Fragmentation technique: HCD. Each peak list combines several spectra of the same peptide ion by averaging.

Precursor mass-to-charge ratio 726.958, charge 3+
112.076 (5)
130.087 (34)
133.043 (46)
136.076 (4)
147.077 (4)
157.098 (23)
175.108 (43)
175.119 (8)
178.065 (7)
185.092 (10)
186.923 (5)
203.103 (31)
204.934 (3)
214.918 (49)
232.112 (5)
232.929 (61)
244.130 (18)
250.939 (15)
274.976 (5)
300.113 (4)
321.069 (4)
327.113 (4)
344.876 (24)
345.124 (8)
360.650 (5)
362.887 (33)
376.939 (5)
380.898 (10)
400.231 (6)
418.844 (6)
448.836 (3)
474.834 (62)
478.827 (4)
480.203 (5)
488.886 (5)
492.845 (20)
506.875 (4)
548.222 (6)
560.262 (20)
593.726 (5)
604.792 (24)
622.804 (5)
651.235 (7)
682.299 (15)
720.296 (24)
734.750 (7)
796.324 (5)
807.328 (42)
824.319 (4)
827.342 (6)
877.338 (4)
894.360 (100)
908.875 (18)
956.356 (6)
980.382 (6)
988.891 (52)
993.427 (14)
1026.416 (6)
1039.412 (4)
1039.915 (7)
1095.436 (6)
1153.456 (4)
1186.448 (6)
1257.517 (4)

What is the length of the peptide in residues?
Residues: 17.

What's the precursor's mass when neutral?
2177.852 Da; that is (m/z − 1.00728) times 3.

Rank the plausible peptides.
TTC[+57.0215]YRPSC[+57.0215]C[+57.0215]VSSC[+57.0215]C[+57.0215]RPQ (very strong, 99%)

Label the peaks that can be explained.
imm(C(cam)) (133.043); imm(Y) (136.076); y1 (147.077); a2 (175.108); b2-H2O (185.092); b2 (203.103); y2 (244.130); int(C[+57.0215]C[+57.0215]) (321.069); b3-H2O (345.124); y5 2+ (360.650); y3 (400.231); int(C[+57.0215]YR) (480.203); y4 (560.262); b9 2+ (593.726); b5 (682.299); y5 (720.296); y6 (807.328); y13 2+ (827.342); y7-NH3 (877.338); y7 (894.360); y14 2+ (908.875); y15-NH3 2+ (980.382); y15 2+ (988.891); y8 (993.427); b8 (1026.416); y16 2+ (1039.412); y16 2+ M+1 (1039.915); y9 (1153.456); b9 (1186.448)

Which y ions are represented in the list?
y1, y2, y3, y4, y5, y6, y7, y8, y9, y13, y14, y15 and y16.

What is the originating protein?
Keratin-associated protein 4-7 (KRTAP4-7, Q9BYR0), residues 37 to 53 (shared; other genes: 1).